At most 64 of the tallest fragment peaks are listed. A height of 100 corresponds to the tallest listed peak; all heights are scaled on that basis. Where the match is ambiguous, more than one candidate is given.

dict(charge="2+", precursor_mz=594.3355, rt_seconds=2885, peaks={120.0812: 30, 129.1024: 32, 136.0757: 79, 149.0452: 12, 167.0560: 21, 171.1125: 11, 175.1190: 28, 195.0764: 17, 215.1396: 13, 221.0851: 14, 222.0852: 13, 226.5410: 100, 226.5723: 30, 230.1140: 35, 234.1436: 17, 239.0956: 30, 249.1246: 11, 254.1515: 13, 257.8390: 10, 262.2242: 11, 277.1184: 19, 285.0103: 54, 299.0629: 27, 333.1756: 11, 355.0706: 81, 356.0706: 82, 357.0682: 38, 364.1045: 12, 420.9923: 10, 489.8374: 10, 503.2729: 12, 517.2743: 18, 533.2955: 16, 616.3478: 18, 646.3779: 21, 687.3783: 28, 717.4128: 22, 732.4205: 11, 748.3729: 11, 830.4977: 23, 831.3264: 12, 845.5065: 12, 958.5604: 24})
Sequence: TQQLALSLADK - 90%
PTMs: none
Calculated mass: 1186.6558 Da
Precursor error: +0.6 ppm
Matched intensity: 17%
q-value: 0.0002
From protein: Eukaryotic translation initiation factor 3 subunit C (NIP1, S8FND6)
Location: 762-772
Neutral mass: 1186.656 Da
Ions assigned: 333.1756 [y3+], 533.2955 [y5+], 646.3779 [y6+], 717.4128 [y7+], 830.4977 [y8+], 958.5604 [y9+], 230.1140 [b2+], 129.1024 [y1-H2O+]

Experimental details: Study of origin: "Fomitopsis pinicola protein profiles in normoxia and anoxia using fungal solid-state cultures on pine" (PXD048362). In terms of species, the sample is from Fomitopsis pinicola. Digestion: trypsin. Instrument for these spectra: Orbitrap Exploris 480.